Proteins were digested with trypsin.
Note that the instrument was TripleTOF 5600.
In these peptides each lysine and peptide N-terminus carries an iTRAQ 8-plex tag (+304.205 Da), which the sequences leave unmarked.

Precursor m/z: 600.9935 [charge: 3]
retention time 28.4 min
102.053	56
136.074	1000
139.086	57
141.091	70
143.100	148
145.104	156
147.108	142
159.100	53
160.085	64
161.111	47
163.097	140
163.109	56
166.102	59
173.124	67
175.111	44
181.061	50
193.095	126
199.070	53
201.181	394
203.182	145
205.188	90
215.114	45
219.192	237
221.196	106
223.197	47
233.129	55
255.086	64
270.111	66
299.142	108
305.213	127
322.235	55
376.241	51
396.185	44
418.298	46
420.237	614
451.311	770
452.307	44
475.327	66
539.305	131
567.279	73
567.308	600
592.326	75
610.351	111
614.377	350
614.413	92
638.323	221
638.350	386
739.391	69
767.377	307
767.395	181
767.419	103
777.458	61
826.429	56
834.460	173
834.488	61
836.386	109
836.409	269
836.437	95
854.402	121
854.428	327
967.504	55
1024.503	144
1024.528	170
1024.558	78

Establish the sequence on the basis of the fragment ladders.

The precursor at m/z 600.9935 with charge 3+ has a neutral mass of 1799.959 Da.

y series from the C-terminal end, starting value H2O + H+ (19.018):
y1 451.311: +432.293 = K(+304.21)
y2 614.377: +163.066 = Y
y3 777.458: +163.081 = Y
y4 834.460: +57.002 = G
What is left from the last y ion to MH+: 966.51 = residues not identified by this step

b-ion series, N-terminus onward, starting at 1.007 (a proton):
b1 420.237: +419.230 = D with the terminal +304.21
b2 567.308: +147.071 = F
b3 638.350: +71.042 = A
b4 767.395: +129.045 = E
b5 854.428: +87.033 = S
b6 967.504: +113.076 = L/I
b7 1024.528: +57.024 = G
Spacing between the final b ion and MH+ minus water: 758.43 = residues not identified by this step

The match is DFAESLGYYK (calculated mass 1799.956 Da). Note that the steps do not separate L from I.

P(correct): 90%
Annotation:
m/z 102.05: imm(E)
m/z 136.07: imm(Y)
m/z 305.21: cleaved tag
m/z 420.24: b1
m/z 451.31: y1
m/z 539.31: a2
m/z 567.31: b2
m/z 610.35: a3
m/z 614.38: y2
m/z 638.35: b3
m/z 739.39: a4
m/z 767.40: b4
m/z 777.46: y3
m/z 826.43: a5
m/z 834.46: y4
m/z 836.41: b5-H2O
m/z 854.43: b5
m/z 967.50: b6
m/z 1024.53: b7